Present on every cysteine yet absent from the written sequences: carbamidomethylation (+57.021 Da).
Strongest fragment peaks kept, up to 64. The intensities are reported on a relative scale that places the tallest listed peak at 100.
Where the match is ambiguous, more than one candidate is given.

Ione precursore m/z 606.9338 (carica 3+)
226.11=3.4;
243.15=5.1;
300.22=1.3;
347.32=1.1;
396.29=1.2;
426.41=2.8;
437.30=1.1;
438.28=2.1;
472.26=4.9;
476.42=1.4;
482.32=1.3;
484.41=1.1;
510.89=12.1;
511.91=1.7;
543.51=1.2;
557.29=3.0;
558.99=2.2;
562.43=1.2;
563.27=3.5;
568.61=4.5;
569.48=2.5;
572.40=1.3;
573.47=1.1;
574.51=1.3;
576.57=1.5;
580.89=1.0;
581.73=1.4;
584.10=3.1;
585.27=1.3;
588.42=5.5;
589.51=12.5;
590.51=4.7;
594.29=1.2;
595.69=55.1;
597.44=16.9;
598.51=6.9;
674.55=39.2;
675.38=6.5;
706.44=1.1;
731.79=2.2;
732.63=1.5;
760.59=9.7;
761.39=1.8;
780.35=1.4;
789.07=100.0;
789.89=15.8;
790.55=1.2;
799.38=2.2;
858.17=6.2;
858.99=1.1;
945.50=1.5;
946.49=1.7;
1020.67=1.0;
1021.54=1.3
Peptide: NQGGDPDDPEAEQYRK
Est. probability: 99%
Other candidates: n/a
Molecular formula: C74H111N23O31
Calculated mass: 1817.7816 Da
Error: -1.1 ppm
Share of listed intensity explained: 50%
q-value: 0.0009
Stretches of unproven order: N1-Q2, P6-D7, P9-K16
Peaks accounted for:
226.11=3.4 <b2-NH3+>;
243.15=5.1 <b2+>;
300.22=1.3 <none>;
347.32=1.1 <none>;
396.29=1.2 <none>;
426.41=2.8 <none>;
437.30=1.1 <none>;
438.28=2.1 <none>;
472.26=4.9 <b5+>;
476.42=1.4 <none>;
482.32=1.3 <none>;
484.41=1.1 <none>;
510.89=12.1 <y8++>;
511.91=1.7 <none>;
543.51=1.2 <none>;
557.29=3.0 <none>;
558.99=2.2 <none>;
562.43=1.2 <none>;
563.27=3.5 <none>;
568.61=4.5 <y9++>;
569.48=2.5 <none>;
572.40=1.3 <none>;
573.47=1.1 <none>;
574.51=1.3 <none>;
576.57=1.5 <none>;
580.89=1.0 <none>;
581.73=1.4 <none>;
584.10=3.1 <none>;
585.27=1.3 <none>;
588.42=5.5 <none>;
589.51=12.5 <none>;
590.51=4.7 <none>;
594.29=1.2 <none>;
595.69=55.1 <none>;
597.44=16.9 <none>;
598.51=6.9 <none>;
674.55=39.2 <y11++>;
675.38=6.5 <none>;
706.44=1.1 <none>;
731.79=2.2 <y12++>;
732.63=1.5 <none>;
760.59=9.7 <y13++>;
761.39=1.8 <none>;
780.35=1.4 <none>;
789.07=100.0 <y14++>;
789.89=15.8 <none>;
790.55=1.2 <none>;
799.38=2.2 <b8+>;
858.17=6.2 <none>;
858.99=1.1 <none>;
945.50=1.5 <none>;
946.49=1.7 <none>;
1020.67=1.0 <none>;
1021.54=1.3 <none>

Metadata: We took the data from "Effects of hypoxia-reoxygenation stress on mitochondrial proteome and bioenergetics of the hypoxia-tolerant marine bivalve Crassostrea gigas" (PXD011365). Species of origin: Magallana gigas. Proteins were cut into peptides with trypsin. MS2 resolution: low (0.5 m/z tolerance).